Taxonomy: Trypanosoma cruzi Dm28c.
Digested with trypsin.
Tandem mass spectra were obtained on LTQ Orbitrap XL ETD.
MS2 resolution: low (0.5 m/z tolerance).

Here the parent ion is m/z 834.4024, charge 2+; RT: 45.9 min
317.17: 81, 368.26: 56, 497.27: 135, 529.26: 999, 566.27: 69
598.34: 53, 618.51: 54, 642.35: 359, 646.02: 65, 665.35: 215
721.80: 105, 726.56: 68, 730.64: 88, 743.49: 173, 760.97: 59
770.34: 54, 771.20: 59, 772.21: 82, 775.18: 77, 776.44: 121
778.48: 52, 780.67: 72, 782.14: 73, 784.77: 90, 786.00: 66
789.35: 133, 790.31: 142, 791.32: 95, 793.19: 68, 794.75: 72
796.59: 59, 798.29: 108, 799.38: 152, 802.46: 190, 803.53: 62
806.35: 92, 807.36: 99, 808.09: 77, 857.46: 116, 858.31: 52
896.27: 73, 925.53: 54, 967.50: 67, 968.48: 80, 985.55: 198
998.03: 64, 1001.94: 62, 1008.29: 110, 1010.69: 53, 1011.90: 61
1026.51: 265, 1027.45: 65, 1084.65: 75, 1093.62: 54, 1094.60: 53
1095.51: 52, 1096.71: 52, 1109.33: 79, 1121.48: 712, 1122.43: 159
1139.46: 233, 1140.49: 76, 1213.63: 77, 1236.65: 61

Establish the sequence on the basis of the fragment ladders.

From precursor m/z 834.4024 and charge 2+, the neutral mass comes to 1666.790 Da.

y ladder from the C-terminus, baseline water + proton = 19.018:
y? 317.17: +298.15 = an open gap
y? 529.26: +212.09 = a gap that may be D + P, or L/I + V (this step gives no order)
y? 642.35: +113.09 = L/I
y? 743.49: +101.14 = T
y? 857.46: +113.97 = N
y? 985.55: +128.09 = K/Q
y? 1084.65: +99.10 = V
The gap from the last y ion to the whole peptide (MH+) is 583.15, which corresponds to an open gap

Take a proton (1.007) as the start and read the b series from the N-terminus:
b? 368.26: +367.25 = an open gap
b? 497.27: +129.01 = E
b? 925.53: +428.26 = an open gap
b? 1026.51: +100.98 = T
b? 1139.46: +112.95 = L/I
b? 1236.65: +97.19 = P

Across the two ladders, b 497.27 to the complement of y 1084.65: 86.88 = S
Across the two ladders, b 1236.65 to the complement of y 317.17: 114.98 = D

Sequence with mass gaps: <367.25>ESV(K/Q)NTLPD<298.15>. L stands for leucine or isoleucine, which have the same mass.

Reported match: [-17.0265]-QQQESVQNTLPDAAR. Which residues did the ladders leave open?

The gap of 367.25 is [-17.0265]-QQQ, calculated 367.149.
The gap of 298.15 is AAR, calculated 298.175.
Whole peptide: calculated 1666.791 Da, measured 1666.790.

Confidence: 0.99
Explained peaks:
  317.17 y(3)+
  529.26 y(5)+
  642.35 y(6)+
  743.49 y(7)+
  857.46 y(8)+
  985.55 y(9)+
  1084.65 y(10)+
  368.26 b(3)+
  497.27 b(4)+
  925.53 b(8)+
  1026.51 b(9)+
  1139.46 b(10)+
  1236.65 b(11)+
  967.50 y(9)-H2O+
  968.48 y(9)-NH3+
  566.27 b(5)-H2O+
  665.35 b(6)-H2O+
  1121.48 b(10)-H2O+
  858.31 y(8)+ isotope
  1027.45 b(9)+ isotope
  1122.43 b(10)-H2O+ isotope
  1140.49 b(10)+ isotope